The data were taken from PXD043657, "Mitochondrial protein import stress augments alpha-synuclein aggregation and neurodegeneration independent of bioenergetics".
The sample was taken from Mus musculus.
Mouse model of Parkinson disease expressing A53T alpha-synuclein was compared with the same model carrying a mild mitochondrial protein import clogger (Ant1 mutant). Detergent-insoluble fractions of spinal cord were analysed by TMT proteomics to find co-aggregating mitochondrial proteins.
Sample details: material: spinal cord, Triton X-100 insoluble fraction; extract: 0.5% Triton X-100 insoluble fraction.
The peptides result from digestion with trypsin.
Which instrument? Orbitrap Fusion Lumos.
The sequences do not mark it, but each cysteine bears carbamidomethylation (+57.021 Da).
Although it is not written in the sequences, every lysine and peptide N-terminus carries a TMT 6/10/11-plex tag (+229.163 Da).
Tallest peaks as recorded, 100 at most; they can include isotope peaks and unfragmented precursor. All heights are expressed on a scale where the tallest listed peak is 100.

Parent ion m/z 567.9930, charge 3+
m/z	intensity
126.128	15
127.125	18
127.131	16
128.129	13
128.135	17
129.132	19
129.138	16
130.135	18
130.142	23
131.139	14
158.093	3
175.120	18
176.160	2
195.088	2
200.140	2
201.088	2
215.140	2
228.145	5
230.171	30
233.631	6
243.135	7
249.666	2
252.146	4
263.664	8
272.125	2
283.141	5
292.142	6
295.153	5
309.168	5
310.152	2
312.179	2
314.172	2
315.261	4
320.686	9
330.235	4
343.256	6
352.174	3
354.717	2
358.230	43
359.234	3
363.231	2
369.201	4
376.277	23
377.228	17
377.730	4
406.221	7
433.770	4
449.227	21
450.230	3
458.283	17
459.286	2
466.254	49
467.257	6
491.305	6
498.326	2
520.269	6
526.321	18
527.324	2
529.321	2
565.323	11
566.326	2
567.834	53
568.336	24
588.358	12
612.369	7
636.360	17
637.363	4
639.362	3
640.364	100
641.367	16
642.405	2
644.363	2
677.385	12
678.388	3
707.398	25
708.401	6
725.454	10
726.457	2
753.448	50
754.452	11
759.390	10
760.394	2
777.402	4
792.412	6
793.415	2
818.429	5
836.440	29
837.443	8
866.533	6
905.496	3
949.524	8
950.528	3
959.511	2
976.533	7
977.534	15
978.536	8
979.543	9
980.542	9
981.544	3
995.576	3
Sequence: QPANILEAAVPGHR
Certainty: secure, 99%
Molecular formula: C72[13C]4H125N22[15N]O21; Monoisotopic mass: 1700.9525 Da; Mass error: +2.7 ppm; Matched intensity: 69%; Cleavages seen: 12 of 13; Stretches of unproven order: P2-A3
Marked peaks: 175.120 is y1; 312.179 is y2; 369.201 is y3; 466.254 is y4; 233.631 is y4^2; 565.323 is y5; 636.360 is y6; 707.398 is y7; 836.440 is y8; 949.524 is y9; 358.230 is b1; 526.321 is b3; 640.364 is b4; 753.448 is b5; 866.533 is b6; 995.576 is b7; 158.093 is y1-NH3; 295.153 is y2-NH3; 352.174 is y3-NH3; 449.227 is y4-NH3; 818.429 is y8-H2O; 330.235 is a1; 498.326 is a3; 612.369 is a4; 725.454 is a5; 195.088 is int GH; 201.088 is int EA; 215.140 is int LE-CO; 243.135 is int LE; 272.125 is int EAA; 283.141 is int PAN; 292.142 is int PGH; 314.172 is int LEA; 230.171 is intact tag; 126.128 is reporter ion; 127.125 is reporter ion; 127.131 is reporter ion; 128.129 is reporter ion; 128.135 is reporter ion; 129.132 is reporter ion; 129.138 is reporter ion; 130.135 is reporter ion; 130.142 is reporter ion; 131.139 is reporter ion; 359.234 is b1 13C; 450.230 is y4-NH3 13C; 467.257 is y4 13C; 527.324 is b3 13C; 566.326 is y5 13C; 637.363 is y6 13C; 641.367 is b4 13C; 708.401 is y7 13C; 726.457 is a5 13C; 754.452 is b5 13C; 837.443 is y8 13C; 950.528 is y9 13C